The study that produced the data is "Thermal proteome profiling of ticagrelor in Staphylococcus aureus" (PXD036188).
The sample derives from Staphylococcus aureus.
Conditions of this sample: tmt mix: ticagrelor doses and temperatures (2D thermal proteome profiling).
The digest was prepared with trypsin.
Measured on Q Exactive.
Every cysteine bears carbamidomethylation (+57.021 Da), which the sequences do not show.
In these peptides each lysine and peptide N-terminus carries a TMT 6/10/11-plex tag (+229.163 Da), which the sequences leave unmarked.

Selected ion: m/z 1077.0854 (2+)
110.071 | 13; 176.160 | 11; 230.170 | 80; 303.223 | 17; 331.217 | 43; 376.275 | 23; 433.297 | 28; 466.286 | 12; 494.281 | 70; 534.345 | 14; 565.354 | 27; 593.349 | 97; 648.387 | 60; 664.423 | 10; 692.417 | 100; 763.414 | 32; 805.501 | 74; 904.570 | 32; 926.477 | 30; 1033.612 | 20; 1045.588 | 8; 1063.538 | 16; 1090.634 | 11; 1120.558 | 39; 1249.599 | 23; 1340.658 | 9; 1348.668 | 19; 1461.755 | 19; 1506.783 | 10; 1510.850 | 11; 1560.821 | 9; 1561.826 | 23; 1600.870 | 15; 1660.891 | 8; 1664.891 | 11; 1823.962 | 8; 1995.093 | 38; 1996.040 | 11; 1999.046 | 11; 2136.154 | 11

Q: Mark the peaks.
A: 110.071 imm H, 230.170 whole tag, 303.223 a1, 331.217 b1, 376.275 y1, 433.297 y2, 466.286 a2, 494.281 b2, 534.345 y3, 565.354 a3, 593.349 b3, 648.387 y4, 664.423 a4, 692.417 b4, 763.414 y5, 805.501 b5, 904.570 b6, 926.477 y6, 1033.612 b7, 1063.538 y7, 1090.634 b8, 1120.558 y8, 1249.599 y9, 1348.668 y10, 1461.755 y11, 1560.821 y12

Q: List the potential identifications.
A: TYVVLVEGHYDNTGK
Match confidence: confident, 99%
Runners-up: none

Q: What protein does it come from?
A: Clumping factor B (clfB, Q99R07), residues 484 to 498.

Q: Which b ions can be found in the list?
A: b1, b2, b3, b4, b5, b6, b7 and b8.

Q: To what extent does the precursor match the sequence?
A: The theoretical value, m/z 1077.0858, yields a relative error of -0.4 ppm.

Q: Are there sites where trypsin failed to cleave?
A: No site was missed.